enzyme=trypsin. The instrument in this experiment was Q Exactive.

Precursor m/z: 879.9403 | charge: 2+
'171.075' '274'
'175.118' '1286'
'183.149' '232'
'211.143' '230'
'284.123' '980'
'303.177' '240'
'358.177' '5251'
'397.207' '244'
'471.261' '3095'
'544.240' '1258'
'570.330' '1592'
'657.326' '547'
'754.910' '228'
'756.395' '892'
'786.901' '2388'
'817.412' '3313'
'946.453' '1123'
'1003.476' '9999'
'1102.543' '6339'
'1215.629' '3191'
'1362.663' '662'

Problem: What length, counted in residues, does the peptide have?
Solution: The peptide is 16 residues long.

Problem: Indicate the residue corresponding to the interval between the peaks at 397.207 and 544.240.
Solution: Spacing 147.033 -> methionine (M) with oxidation, residue mass 147.035.

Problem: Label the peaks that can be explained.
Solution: 175.118 -> y1+, 303.177 -> y2+, 817.412 -> y7+, 946.453 -> y8+, 1003.476 -> y9+, 1102.543 -> y10+, 1215.629 -> y11+, 1362.663 -> y12+, 786.901 -> y14++, 284.123 -> b3+, 397.207 -> b4+, 544.240 -> b5+, 657.326 -> b6+, 756.395 -> b7+, 183.149 -> internal PL-CO, 211.143 -> internal PL, 358.177 -> internal PLM[+15.9949], 471.261 -> internal PLM[+15.9949]I, 570.330 -> internal PLM[+15.9949]IV

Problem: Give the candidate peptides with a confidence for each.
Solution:
1. DAPLM[+15.9949]IVGEGTNEIQR: 99%

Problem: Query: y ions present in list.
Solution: y1, y2, y7, y8, y9, y10, y11, y12 and y14.

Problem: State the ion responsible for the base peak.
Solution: The ion observed at m/z 1003.476 is y9+. It represents the last 9 residues (GEGTNEIQR), charge 1+.

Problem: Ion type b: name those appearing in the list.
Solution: b3, b4, b5, b6 and b7.

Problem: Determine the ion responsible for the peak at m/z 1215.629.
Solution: The ion at m/z 1215.629 is y11+, corresponding to the last 11 residues (IVGEGTNEIQR), charge 1+.